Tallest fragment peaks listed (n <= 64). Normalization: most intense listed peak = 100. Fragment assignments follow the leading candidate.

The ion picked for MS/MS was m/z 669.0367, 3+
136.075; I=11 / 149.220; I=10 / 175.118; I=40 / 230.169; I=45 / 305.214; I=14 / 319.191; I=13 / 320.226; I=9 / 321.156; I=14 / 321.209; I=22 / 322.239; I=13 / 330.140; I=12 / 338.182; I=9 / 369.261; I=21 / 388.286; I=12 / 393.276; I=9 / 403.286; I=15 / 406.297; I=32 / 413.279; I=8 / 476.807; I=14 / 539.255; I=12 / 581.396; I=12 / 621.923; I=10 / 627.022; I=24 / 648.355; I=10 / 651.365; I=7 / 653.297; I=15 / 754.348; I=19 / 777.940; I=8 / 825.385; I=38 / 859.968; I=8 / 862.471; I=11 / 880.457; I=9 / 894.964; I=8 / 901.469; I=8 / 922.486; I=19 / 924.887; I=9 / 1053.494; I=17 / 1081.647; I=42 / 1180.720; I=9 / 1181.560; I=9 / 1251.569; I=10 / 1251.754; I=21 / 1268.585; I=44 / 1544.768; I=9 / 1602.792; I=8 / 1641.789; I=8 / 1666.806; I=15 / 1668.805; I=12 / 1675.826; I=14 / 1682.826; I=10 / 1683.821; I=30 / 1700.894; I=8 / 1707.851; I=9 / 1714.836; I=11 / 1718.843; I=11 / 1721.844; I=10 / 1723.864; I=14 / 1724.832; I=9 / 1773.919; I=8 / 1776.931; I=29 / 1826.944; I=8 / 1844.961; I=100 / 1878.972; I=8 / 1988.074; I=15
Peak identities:
175.118	y1
338.182	y2
539.255	y4
653.297	y5
754.348	y6
825.385	y7
1053.494	y9
1181.560	y10
1268.585	y11
369.261	b1++
476.807	b3++
1081.647	b4
1180.720	b5
1251.754	b6
321.156	y2-NH3
1251.569	y11-NH3
136.075	Y immonium
305.214	tag ion
Putative peptide: [TMTpro]-K[TMTpro]SQEVATNSNYR
Estimated confidence: 0.99
Chemical formula: C73[13C]14H143N21[15N]4O28 | Monoisotopic mass: 2004.0885 Da | Mass error: -0.1 ppm | Explained intensity: 34% | Bond coverage: 10 of 11 | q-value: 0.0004 | Organism: Mus musculus | Residues whose order the peaks leave open: S9-N10

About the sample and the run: Species: Mus musculus. Conditions of this sample: strain: C57BL/6J; genotype: wild type; mixed in run: ages 6, 15, 24 and 30 months. Digested with trypsin. Acquired on Orbitrap Fusion Lumos.